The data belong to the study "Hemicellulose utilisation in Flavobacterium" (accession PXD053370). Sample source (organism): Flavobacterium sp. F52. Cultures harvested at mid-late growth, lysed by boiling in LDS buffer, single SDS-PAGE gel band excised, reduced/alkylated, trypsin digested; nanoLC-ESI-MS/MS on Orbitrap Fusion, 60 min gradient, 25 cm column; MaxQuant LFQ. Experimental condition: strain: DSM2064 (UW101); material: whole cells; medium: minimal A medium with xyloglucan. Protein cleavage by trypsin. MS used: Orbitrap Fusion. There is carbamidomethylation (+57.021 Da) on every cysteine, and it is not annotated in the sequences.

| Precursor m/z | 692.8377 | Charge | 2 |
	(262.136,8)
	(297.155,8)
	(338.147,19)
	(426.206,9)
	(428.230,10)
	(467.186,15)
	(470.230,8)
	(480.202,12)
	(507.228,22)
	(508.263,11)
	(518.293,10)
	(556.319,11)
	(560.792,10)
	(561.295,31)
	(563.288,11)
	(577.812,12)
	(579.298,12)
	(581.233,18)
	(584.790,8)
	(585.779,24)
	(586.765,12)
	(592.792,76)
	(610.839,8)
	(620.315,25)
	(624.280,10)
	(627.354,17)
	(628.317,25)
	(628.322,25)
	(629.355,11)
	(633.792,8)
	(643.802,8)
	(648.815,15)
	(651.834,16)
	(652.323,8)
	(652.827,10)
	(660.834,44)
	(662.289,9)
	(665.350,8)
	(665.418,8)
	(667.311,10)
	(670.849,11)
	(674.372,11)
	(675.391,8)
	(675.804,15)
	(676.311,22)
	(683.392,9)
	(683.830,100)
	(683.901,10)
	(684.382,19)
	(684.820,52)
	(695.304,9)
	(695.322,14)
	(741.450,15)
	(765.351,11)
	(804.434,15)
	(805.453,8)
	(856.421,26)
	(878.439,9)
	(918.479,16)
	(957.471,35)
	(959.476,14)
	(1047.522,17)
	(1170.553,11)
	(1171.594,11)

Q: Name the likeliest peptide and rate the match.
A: EAHENLAIAM(+15.99)NR, 90%

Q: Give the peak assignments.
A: {"p-H2O^2": 683.830, "y10^2": 592.792, "p-CH4SO^2": 660.834, "y5": 620.315, "y11^2": 628.317, "b6-H2O": 676.311, "y4": 507.228, "b3": 338.147, "b5": 581.233, "y9": 1047.522, "y6-CH4SO": 627.354, "y8": 918.479, "b4": 467.186, "y7": 804.434, "b7": 765.351, "y5-CH4SO": 556.319, "y10-CH4SO^2": 560.792, "b8": 878.439}

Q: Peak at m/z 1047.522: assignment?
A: What appears at m/z 1047.522 is y9, namely the last 9 residues (ENLAIAMNR), charge 1+.

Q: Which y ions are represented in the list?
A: y4, y5, y7, y8, y9, y10 and y11.